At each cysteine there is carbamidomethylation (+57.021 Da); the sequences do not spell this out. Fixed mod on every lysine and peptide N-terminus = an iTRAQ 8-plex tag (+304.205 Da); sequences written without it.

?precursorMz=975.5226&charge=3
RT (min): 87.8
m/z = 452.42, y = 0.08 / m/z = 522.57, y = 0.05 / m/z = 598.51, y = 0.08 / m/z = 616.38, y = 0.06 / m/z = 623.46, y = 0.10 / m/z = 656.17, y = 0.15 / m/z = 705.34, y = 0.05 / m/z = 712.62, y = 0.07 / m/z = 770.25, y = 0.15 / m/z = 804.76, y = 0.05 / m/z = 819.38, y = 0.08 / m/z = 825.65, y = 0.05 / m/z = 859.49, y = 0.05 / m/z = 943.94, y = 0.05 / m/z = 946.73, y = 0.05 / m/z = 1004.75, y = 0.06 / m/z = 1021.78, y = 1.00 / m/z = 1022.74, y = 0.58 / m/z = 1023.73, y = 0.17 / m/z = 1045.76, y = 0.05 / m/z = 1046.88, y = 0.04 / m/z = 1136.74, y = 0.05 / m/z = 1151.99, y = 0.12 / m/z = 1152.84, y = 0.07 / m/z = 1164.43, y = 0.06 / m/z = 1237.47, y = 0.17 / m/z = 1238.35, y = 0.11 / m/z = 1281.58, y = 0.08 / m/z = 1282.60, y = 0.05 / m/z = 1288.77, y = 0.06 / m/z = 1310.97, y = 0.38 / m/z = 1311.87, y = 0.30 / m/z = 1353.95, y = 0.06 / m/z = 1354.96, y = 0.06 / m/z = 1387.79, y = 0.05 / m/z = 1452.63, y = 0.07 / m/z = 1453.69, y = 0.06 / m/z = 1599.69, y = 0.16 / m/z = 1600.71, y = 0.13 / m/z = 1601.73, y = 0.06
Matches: none found

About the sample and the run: Origin (species): Rattus rattus. Sample conditions: material: INS-1E insulinoma cells; strain: INS-1E. Protein cleavage by trypsin. Recorded with CID fragmentation (instrument: LTQ Orbitrap Velos). The fragment scans are low resolution (about ±0.5 m/z).